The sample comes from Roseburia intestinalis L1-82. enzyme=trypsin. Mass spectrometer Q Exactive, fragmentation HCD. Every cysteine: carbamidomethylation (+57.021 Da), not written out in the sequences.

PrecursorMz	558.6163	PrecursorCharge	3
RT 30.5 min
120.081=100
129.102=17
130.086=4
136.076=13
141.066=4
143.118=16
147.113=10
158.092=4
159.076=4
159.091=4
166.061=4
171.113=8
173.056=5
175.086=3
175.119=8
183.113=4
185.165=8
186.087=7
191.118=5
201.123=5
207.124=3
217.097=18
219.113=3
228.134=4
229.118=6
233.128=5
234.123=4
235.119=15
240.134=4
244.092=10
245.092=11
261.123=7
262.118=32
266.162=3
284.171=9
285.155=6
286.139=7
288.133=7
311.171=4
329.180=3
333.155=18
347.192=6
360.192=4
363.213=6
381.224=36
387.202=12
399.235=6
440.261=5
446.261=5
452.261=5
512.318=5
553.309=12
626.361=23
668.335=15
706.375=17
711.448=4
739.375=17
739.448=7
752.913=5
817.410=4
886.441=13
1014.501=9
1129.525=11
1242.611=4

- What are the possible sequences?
  FNAVIDGAFADTAPHK (very strong)

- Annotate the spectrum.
  147.113 is y1, 284.171 is y2, 381.224 is y3, 191.118 is y3++, 452.261 is y4, 553.309 is y5, 668.335 is y6, 739.375 is y7, 886.441 is y8, 1014.501 is y10, 1129.525 is y11, 1242.611 is y12, 262.118 is b2, 333.155 is b3, 129.102 is y1-H2O, 130.086 is y1-NH3, 266.162 is y2-H2O, 363.213 is y3-H2O, 245.092 is b2-NH3, 234.123 is a2, 143.118 is AV-CO internal, 158.092 is NA-CO internal, 171.113 is AV internal, 173.056 is DG internal, 186.087 is NA internal, 201.123 is ID-CO internal, 207.124 is PH-CO internal, 219.113 is AF internal, 229.118 is ID internal, 235.119 is PH internal, 244.092 is DGA internal, 285.155 is NAV internal, 286.139 is IDG internal, 120.081 is immonium F

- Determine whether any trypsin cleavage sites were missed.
  The peptide contains none.

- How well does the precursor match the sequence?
  The m/z calculates to 558.6142, so the error is +3.7 ppm.